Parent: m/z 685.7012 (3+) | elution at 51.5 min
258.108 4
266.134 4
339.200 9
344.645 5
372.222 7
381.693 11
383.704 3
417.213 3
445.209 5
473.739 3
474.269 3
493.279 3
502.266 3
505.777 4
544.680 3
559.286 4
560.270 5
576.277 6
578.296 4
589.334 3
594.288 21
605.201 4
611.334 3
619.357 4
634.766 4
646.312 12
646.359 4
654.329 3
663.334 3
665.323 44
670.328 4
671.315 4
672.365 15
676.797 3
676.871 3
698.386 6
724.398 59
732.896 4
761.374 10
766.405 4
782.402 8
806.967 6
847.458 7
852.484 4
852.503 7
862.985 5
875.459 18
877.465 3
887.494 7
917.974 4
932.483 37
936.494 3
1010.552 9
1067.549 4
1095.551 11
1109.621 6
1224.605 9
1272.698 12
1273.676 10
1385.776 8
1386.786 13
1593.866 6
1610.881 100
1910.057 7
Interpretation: M[Oxidation]SPIPQIYVASKPPSAPQK
Posterior probability: 90%
Next best: -
Calculated monoisotopic mass: 2054.0870 Da; Error: -2.6 ppm; Matched intensity: 44%; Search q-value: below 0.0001; From protein: Zona pellucida sperm-binding protein 3 (LOC109059198, A0A9Q9W3M4); Location: 49-67; Observed mass: 2054.082 Da; Stretches of unproven order: M1-I4, P5-Q6, A10-S11, P13-A16, P17-K19
Matched peaks:
m/z 372.222: y3
m/z 724.398: y7
m/z 852.503: y8
m/z 1010.552: y10
m/z 505.777: y10 2+
m/z 1109.621: y11
m/z 1272.698: y12
m/z 1385.776: y13
m/z 1610.881: y15
m/z 445.209: b4
m/z 670.328: b6
m/z 1593.866: y15-NH3
m/z 417.213: a4
m/z 339.200: int. IPQ
m/z 502.266: int. PQIY
m/z 672.365: int. PQIYVA
m/z 1386.786: y13 M+1

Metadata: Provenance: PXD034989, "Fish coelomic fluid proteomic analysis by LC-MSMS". Peptides were produced with trypsin as the protease. Spectra from timsTOF Pro.